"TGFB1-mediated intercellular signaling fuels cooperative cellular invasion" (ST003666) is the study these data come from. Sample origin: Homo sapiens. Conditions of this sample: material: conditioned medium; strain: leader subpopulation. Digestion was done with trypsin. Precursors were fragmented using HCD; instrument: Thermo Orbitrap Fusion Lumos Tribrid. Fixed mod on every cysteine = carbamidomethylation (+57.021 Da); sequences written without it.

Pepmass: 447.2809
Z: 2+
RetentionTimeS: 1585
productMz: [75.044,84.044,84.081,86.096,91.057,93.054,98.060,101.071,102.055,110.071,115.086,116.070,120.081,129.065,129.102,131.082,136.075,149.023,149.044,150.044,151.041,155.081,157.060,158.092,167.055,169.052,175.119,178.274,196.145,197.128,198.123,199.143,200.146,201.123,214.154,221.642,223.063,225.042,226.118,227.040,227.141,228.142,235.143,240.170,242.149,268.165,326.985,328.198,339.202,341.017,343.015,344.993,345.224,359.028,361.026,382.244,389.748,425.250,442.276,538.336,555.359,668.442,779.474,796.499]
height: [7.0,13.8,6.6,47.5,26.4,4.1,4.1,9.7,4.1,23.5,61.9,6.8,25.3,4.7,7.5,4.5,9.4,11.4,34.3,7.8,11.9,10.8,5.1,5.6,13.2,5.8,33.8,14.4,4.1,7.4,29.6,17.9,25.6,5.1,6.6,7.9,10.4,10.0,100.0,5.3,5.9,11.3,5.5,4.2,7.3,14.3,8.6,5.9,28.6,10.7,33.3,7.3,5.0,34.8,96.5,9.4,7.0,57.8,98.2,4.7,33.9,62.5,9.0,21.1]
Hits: {"PQLLPGIR": "99%"}
PTMs: none; Chemical formula: C41H72N12O10; Matched intensity: 50%; Bonds covered: 6 of 7; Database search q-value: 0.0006; From protein: Adenosylhomocysteinase (AHCY, P23526); Protein's organism: Homo sapiens; Precursor neutral mass: 892.547 Da; Order not shown by the fragments: G6-I7
Assignments: 175.119: y1; 345.224: y3; 442.276: y4; 221.642: y4^2+; 555.359: y5; 668.442: y6; 796.499: y7; 226.118: b2; 339.202: b3; 158.092: y1-17; 328.198: y3-17; 425.250: y4-17; 538.336: y5-17; 779.474: y7-17; 198.123: a2; 155.081: int PG; 214.154: int QL-28; 242.149: int QL; 268.165: int LPG; 84.044: Imm-Q-17; 86.096: Imm-L/I; 101.071: Imm-Q